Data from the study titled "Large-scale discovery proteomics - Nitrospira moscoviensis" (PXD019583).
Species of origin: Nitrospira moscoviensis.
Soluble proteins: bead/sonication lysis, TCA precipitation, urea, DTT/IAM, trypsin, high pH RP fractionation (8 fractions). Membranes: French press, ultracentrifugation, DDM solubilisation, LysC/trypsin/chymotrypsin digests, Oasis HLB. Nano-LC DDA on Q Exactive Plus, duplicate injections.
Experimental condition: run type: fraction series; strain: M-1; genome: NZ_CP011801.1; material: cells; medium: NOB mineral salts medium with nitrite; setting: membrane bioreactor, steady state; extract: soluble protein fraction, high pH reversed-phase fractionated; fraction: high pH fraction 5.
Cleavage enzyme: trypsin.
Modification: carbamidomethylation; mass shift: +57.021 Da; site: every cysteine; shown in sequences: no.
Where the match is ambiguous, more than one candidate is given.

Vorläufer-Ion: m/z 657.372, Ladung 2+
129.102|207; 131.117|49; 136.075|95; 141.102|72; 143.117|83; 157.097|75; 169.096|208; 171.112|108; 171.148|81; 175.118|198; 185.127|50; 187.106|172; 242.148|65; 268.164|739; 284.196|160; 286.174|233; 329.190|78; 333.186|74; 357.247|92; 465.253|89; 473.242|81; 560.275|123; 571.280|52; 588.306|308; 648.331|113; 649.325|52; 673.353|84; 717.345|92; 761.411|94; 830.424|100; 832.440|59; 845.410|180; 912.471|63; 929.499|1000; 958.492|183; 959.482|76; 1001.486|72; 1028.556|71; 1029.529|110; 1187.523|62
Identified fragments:
m/z 175.118: y1 +R
m/z 333.186: y3 +AS
m/z 648.331: y6 +SVE
m/z 761.411: y7 +L
m/z 832.440: y8 +A
m/z 929.499: y9 +P
m/z 465.253: y9++
m/z 1028.556: y10 +V
m/z 187.106: b2 +VS
m/z 286.174: b3 +V
m/z 912.471: y9-NH3
m/z 169.096: b2-H2O
m/z 268.164: b3-H2O
m/z 185.127: internal AL
Best match: VSVVPALSVEASR
How sure: 99%
Also possible: none found
Calculated monoisotopic mass: 1312.7351 Da
Intensity explained: 54%
Bond coverage: 8 of 12
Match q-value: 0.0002
Order not fixed by the main ion series: V1-S2, S8-E10, A11-S12
Likely co-fragmented peptide: GLLAGALEPATSGR (2+), giving b2 171.112, b3 284.196, y6 588.306, y7 717.345, y10 958.492, y11 1029.529